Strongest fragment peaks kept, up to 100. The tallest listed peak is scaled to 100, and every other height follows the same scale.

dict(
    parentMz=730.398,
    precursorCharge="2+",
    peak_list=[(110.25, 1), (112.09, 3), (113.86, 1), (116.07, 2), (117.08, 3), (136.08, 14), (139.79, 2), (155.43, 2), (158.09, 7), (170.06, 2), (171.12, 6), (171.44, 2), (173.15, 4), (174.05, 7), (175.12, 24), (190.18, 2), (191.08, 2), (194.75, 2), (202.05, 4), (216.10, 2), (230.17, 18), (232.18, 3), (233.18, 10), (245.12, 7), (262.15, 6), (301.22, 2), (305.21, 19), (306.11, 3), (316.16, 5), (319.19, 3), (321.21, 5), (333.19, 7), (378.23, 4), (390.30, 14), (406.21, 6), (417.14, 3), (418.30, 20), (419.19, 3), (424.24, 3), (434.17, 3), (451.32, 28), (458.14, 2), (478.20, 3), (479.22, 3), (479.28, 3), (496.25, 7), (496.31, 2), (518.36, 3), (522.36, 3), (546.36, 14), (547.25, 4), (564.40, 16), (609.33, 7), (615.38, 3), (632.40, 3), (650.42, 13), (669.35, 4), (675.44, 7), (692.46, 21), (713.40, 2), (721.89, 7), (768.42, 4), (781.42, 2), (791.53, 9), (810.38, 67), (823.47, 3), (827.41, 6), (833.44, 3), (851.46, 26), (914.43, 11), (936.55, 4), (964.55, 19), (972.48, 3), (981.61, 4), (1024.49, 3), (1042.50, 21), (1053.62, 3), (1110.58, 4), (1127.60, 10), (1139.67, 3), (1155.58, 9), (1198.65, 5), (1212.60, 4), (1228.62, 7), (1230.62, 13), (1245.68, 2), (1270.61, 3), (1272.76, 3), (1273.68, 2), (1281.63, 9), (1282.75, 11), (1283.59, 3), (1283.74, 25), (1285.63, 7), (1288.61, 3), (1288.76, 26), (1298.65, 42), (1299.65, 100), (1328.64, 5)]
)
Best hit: (+304.21)-LQSW(+31.99)LYASR (very likely)
Formula: C60[13C]7H103N15[15N]2O19
Explained intensity: 41%
Bonds covered: 8 of 8
Source protein: NADH dehydrogenase [ubiquinone] 1 alpha subcomplex subunit 10, mitochondrial (Ndufa10, Q99LC3)
Position in protein: 131-139
Measured neutral mass: 1458.781 Da
Order not shown by the fragments: none
Fragment matches:
m/z 112.09: immonium R-NH3
m/z 136.08: immonium Y
m/z 158.09: y1-NH3
m/z 175.12: y1
m/z 245.12: y2-NH3
m/z 262.15: y2
m/z 305.21: intact tag
m/z 316.16: y3-NH3
m/z 333.19: y3
m/z 390.30: a1
m/z 418.30: b1
m/z 419.19: int(SW(+31.99)L)
m/z 434.17: int(QSW(+31.99))
m/z 479.22: y4-NH3
m/z 496.25: y4
m/z 518.36: a2
m/z 546.36: b2
m/z 547.25: int(QSW(+31.99)L)
m/z 609.33: y5
m/z 615.38: b3-H2O
m/z 810.38: y6-NH3
m/z 823.47: a4
m/z 827.41: y6
m/z 833.44: b4-H2O
m/z 851.46: b4
m/z 914.43: y7
m/z 936.55: a5
m/z 964.55: b5
m/z 1024.49: y8-H2O
m/z 1042.50: y8
m/z 1110.58: b6-NH3
m/z 1127.60: b6
m/z 1198.65: b7

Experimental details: Biological source: Mus musculus. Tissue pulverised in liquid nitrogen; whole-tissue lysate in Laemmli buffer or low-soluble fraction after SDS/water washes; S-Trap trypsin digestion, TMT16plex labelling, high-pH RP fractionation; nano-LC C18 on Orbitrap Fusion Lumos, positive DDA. The proteins had been digested by trypsin. Spectra were acquired on Orbitrap Fusion Lumos.